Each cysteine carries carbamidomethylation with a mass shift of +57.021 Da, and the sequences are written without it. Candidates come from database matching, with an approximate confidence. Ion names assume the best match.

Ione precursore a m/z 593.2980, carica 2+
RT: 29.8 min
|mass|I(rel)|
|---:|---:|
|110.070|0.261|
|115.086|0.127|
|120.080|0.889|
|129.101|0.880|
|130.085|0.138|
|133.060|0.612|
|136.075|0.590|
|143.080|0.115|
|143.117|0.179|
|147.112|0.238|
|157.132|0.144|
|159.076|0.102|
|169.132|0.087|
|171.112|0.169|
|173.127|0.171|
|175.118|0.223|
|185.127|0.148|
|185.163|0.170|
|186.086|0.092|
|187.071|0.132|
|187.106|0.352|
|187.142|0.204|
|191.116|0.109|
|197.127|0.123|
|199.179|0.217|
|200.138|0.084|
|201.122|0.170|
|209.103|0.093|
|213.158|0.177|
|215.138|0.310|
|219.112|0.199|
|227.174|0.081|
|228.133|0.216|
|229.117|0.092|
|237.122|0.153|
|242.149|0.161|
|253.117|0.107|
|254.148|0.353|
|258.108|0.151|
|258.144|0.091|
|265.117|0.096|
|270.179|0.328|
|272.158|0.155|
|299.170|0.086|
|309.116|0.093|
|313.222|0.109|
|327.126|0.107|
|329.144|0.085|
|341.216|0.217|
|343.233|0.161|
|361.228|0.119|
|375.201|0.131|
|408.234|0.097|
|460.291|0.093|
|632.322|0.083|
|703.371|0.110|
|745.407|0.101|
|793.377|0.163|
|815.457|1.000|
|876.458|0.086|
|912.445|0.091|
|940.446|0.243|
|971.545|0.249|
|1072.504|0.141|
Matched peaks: 133.060 -> y(1) +N, 1072.504 -> y(9), 227.174 -> b(2) +LL, 341.216 -> b(3) +N, 793.377 -> b(7), 940.446 -> b(8) +F, 228.133 -> y(2)-H2O, 229.117 -> y(2)-NH3, 375.201 -> y(3)-H2O, 199.179 -> a(2), 313.222 -> a(3), 912.445 -> a(8), 110.070 -> imm. H, 120.080 -> imm. F
Sequence: LLNEHGEFLN
Confidence: moderate, 80%
Alternatives: something unlisted - very low, 20%

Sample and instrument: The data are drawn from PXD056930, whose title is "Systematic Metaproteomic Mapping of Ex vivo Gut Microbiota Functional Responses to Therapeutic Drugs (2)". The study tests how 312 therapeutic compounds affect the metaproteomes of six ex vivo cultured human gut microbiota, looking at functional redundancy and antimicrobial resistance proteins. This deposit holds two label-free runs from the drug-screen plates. Conditions of this sample: organism: human gut metagenome; material: feces (ex vivo cultured gut microbiota). The proteins were cleaved with trypsin. MS/MS on Orbitrap Exploris 480, fragmentation by HCD.